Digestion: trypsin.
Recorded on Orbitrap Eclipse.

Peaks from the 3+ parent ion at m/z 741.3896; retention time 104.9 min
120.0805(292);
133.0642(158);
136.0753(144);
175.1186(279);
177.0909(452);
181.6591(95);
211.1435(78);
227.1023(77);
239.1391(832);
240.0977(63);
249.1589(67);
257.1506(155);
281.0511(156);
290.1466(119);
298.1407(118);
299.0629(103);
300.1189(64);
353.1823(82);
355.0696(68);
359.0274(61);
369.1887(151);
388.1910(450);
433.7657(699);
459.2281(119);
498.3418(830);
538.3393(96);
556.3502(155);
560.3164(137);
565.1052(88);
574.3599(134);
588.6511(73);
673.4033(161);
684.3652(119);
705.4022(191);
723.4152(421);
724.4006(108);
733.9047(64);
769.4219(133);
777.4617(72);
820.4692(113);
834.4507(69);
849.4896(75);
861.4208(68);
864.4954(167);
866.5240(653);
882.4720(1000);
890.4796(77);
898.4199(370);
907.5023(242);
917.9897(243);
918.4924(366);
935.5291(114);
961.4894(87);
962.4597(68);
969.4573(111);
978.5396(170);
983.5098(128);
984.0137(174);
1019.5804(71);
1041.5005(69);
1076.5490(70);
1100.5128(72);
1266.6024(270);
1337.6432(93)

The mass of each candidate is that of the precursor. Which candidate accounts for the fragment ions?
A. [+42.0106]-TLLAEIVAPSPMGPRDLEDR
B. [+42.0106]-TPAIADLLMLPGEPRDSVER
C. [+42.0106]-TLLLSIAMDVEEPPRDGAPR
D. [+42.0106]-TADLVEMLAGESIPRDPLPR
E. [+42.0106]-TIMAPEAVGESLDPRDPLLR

[+42.0106]-TIMAPEAVGESLDPRDPLLR, choice E. The number of matched b and y ions is 4 for A, 2 for B, 4 for C, 2 for D and 14 for E.

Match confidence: very strong, 99%
Interpreted peaks: y1 (175.1186) | y4 (498.3418) | y7 (866.5240) | y7^2 (433.7657) | y12^2 (684.3652) | y13^2 (733.9047) | y14^2 (769.4219) | y16^2 (882.4720) | y17^2 (917.9897) | y18^2 (983.5098) | b2 (257.1506) | b3 (388.1910) | b4 (459.2281) | b10 (1041.5005) | y7-NH3 (849.4896) | b2-H2O (239.1391) | int(PL) (211.1435) | int(PE) (227.1023) | int(APE) (298.1407) | int(DPR) (369.1887) | y17^2 isotope (918.4924) | y18^2 isotope (984.0137)